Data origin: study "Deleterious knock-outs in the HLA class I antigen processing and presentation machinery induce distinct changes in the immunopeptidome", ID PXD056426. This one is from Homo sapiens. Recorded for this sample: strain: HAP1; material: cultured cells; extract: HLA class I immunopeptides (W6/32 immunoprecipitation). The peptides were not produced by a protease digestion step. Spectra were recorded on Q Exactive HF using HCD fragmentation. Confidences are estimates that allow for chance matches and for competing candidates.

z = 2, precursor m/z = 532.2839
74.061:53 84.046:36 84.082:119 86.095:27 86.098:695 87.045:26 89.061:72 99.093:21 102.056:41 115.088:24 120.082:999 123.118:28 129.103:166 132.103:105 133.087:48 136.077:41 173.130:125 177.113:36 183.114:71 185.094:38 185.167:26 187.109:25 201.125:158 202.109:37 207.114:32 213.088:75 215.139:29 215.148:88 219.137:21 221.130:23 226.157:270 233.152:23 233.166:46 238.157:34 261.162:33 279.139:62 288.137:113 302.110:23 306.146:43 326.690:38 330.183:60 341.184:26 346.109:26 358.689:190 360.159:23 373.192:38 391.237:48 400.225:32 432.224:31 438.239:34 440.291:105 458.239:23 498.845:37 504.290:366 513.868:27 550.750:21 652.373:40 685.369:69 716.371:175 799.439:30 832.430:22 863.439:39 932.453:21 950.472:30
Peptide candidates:
1) ISFPDPKM(ox)L, probability 99%
Modifications: oxidation on M8 | Elemental formula: C49H78N10O14S | Theoretical neutral mass: 1062.5420 Da | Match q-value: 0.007 | Taxon: Homo sapiens | Order not fixed by the main ion series: P4-D5, P6-K7
Fragment annotation:
m/z 120.08: immonium F
m/z 86.10: immonium L/I
m/z 504.29: y4
m/z 226.16: internal PK
m/z 358.69: y6++
m/z 716.37: y6
m/z 201.13: b2
m/z 173.13: a2
m/z 84.08: immonium K-NH3
m/z 440.29: y4-CH4SO
m/z 132.10: y1
m/z 213.09: internal PD
m/z 183.11: b2-H2O
m/z 279.14: y2
m/z 330.18: b3-H2O
m/z 652.37: y6-CH4SO
m/z 863.44: y7
m/z 326.69: y6-CH4SO++
m/z 373.19: internal PKM(ox)
m/z 185.09: internal PD-CO
m/z 438.24: internal PDPK
m/z 400.23: y7-CH4SO++
m/z 432.22: y7++
m/z 799.44: y7-CH4SO
m/z 950.47: y8
m/z 215.14: y2-CH4SO
m/z 341.18: internal DPK
m/z 360.16: internal FPD